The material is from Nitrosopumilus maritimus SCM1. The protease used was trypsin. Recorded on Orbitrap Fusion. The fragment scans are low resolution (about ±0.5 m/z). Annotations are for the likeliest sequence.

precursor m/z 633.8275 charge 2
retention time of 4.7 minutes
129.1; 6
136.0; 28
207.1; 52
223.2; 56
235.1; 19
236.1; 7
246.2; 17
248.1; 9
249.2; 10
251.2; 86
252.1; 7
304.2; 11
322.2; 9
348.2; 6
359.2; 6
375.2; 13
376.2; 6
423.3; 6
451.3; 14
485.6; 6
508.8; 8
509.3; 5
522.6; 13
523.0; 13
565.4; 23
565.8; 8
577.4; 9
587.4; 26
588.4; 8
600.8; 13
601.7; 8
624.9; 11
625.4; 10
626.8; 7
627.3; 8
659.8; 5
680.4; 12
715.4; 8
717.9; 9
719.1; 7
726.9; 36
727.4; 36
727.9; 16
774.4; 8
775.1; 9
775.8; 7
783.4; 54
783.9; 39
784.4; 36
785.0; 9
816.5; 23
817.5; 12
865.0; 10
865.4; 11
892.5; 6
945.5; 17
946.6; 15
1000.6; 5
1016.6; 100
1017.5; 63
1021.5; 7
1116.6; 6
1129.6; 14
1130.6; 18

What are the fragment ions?
246.2 → y2 +AR
375.2 → y3 +E
587.4 → y5 +PD
715.4 → y6 +K
816.5 → y7 +T
945.5 → y8 +E
1016.6 → y9 +A
508.8 → y9^2
1129.6 → y10 +L
565.4 → y10^2
251.2 → b2 +HL
322.2 → b3 +A
451.3 → b4 +E
680.4 → b6 +TK
892.5 → b8 +PD
1021.5 → b9 +E
304.2 → b3-H2O
223.2 → a2
423.3 → a4
624.9 → precursor-H2O^2
588.4 → y5 M+1
817.5 → y7 M+1
1017.5 → y9 M+1

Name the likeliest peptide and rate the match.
{"HLAETKPDEAR": 0.99}